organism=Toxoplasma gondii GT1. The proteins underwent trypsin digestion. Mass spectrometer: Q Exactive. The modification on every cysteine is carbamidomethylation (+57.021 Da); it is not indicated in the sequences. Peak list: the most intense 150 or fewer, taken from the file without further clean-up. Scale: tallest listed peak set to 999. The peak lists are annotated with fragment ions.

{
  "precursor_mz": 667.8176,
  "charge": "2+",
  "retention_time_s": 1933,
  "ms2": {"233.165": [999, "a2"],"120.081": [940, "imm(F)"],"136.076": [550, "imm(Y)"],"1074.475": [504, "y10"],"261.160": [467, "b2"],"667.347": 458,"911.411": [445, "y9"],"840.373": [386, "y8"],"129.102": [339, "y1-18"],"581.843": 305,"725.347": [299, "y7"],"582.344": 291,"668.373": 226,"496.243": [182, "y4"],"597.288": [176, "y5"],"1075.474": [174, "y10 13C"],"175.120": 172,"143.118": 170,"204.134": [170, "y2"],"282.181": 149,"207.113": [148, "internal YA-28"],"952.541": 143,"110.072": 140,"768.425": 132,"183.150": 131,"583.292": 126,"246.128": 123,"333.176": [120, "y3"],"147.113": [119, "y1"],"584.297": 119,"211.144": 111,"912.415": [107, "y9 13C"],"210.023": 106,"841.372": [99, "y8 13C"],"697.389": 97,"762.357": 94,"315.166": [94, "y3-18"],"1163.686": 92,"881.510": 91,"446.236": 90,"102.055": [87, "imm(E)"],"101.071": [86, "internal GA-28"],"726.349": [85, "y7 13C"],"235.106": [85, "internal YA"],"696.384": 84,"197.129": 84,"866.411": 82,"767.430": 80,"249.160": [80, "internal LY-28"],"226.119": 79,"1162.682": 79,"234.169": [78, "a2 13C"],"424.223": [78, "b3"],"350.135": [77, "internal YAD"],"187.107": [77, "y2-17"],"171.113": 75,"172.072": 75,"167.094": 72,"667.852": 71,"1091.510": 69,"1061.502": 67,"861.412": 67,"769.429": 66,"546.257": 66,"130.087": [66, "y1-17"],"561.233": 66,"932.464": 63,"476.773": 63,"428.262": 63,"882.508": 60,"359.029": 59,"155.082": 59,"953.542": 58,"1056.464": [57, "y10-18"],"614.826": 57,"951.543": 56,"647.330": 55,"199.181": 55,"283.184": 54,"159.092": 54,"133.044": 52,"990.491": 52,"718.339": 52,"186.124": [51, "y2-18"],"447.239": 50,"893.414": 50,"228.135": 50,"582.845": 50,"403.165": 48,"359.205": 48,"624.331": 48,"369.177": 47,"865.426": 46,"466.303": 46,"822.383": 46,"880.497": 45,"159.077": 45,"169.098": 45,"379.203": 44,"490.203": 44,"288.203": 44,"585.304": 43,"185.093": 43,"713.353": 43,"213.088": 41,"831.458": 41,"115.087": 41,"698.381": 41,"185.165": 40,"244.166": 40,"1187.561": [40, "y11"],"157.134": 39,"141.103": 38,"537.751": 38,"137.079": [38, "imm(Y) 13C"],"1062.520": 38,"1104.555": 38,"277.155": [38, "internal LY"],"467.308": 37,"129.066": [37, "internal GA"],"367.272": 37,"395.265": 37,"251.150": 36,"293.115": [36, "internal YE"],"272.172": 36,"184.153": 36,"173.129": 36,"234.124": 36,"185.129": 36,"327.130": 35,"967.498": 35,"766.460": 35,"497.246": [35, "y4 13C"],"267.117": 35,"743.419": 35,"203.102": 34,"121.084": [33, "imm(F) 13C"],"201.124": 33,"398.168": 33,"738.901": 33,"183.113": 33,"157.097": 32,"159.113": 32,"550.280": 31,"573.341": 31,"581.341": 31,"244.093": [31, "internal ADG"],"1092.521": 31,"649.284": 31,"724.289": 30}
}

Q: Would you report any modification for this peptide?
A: No modification to report.

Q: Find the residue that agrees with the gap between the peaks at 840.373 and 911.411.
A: Taking the difference yields 71.038, in agreement with alanine (A), residue mass 71.037.

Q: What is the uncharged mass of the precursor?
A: With 1.00728 as the proton mass, (m/z − 1.00728) × 2 = 1333.621 Da.

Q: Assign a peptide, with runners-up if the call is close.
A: FLYADGATYEGK
Estimated confidence: confident